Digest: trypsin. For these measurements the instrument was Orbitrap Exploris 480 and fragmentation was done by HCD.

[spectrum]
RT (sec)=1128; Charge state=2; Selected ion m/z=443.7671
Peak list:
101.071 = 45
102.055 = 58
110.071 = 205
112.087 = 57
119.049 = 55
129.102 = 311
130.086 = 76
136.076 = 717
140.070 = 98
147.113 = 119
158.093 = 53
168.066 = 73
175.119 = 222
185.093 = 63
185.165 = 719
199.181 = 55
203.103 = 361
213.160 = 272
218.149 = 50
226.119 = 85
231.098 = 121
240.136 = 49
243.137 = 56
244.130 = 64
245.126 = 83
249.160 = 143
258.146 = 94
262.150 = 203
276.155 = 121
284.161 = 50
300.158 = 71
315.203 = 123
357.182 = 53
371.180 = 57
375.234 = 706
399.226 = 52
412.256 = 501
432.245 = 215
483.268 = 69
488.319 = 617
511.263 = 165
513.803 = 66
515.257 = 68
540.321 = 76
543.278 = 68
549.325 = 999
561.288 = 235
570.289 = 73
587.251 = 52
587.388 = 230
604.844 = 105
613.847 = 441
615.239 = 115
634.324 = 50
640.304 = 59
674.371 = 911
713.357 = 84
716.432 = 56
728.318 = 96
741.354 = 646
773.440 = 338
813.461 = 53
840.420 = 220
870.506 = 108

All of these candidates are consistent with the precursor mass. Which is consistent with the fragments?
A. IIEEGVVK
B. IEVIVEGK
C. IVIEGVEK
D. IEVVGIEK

Answer: C

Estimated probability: 99%
Fragment annotation: 102.055 -> immonium E, 129.102 -> y1-H2O, 130.086 -> y1-NH3, 147.113 -> y1, 185.165 -> a2, 213.160 -> b2, 258.146 -> y2-H2O, 276.155 -> y2, 300.158 -> internal IEG, 399.226 -> internal VIEG, 432.245 -> y4, 543.278 -> y5-H2O, 561.288 -> y5, 674.371 -> y6, 773.440 -> y7
Another precursor seems to contribute: TEARGPEVILSR (3+), giving 175.119 -> y1, 231.098 -> b2, 262.150 -> y2, 375.234 -> y3, 488.319 -> y4, 515.257 -> b5, 587.388 -> y5, 716.432 -> y6, 741.354 -> b7, 840.420 -> b8, 870.506 -> y8